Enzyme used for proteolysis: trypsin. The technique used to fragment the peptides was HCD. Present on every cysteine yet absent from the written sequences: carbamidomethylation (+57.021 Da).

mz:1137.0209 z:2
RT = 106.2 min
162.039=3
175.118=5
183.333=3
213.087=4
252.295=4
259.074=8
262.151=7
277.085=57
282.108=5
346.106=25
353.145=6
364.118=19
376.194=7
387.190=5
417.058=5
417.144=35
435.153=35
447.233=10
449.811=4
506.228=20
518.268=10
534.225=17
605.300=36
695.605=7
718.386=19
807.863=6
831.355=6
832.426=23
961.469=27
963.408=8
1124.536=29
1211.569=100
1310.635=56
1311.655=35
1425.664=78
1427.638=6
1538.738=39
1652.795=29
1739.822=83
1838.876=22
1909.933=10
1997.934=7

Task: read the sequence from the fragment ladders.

Precursor at m/z 1137.0209 and 2+, hence neutral mass 2272.027 Da.

Starting from water plus a proton (19.018), the y series reads from the C-terminus:
y1 175.118: +156.100 = R
y2 262.151: +87.033 = S
y3 376.194: +114.043 = N
y4 447.233: +71.039 = A
y5 518.268: +71.035 = A
y6 605.300: +87.032 = S
y7 718.386: +113.086 = L/I
y8 832.426: +114.040 = N
y9 961.469: +129.043 = E
y10 1124.536: +163.067 = Y
y11 1211.569: +87.033 = S
y12 1310.635: +99.066 = V
y13 1425.664: +115.029 = D
y14 1538.738: +113.074 = L/I
y15 1652.795: +114.057 = N
y16 1739.822: +87.027 = S
y17 1838.876: +99.054 = V
The last y ion falls 434.16 short of MH+, which corresponds to residues not identified by this step

From a start of one proton (1.007), the b ions read from the N-terminal end:
b2 277.085: +276.078 = a gap that could be E + M(+15.99)
b3 364.118: +87.033 = S
b4 435.153: +71.035 = A
b5 534.225: +99.072 = V
b? 963.408: +429.183 = residues not identified by this step

Result: (276.078 Da)SAVSNLDVSYENLSAANSR, incomplete where a mass is shown. I and L are not distinguished.

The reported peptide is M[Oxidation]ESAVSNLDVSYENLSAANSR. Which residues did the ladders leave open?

Gap 276.078 -> M[Oxidation]E (276.078)
Its calculated mass is 2272.028 Da, and the precursor gives 2272.027.

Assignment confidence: high
Fragment matches: 175.118 = y1 | 213.087 = b2-CH4SO | 259.074 = b2-H2O | 262.151 = y2 | 277.085 = b2 | 346.106 = b3-H2O | 364.118 = b3 | 376.194 = y3 | 387.190 = internal ESAV | 417.144 = b4-H2O | 435.153 = b4 | 447.233 = y4 | 506.228 = a5 | 518.268 = y5 | 534.225 = b5 | 605.300 = y6 | 718.386 = y7 | 831.355 = b8-NH3 | 832.426 = y8 | 961.469 = y9 | 963.408 = b9 | 1124.536 = y10 | 1211.569 = y11 | 1310.635 = y12 | 1425.664 = y13 | 1538.738 = y14 | 1652.795 = y15 | 1739.822 = y16 | 1838.876 = y17 | 1909.933 = y18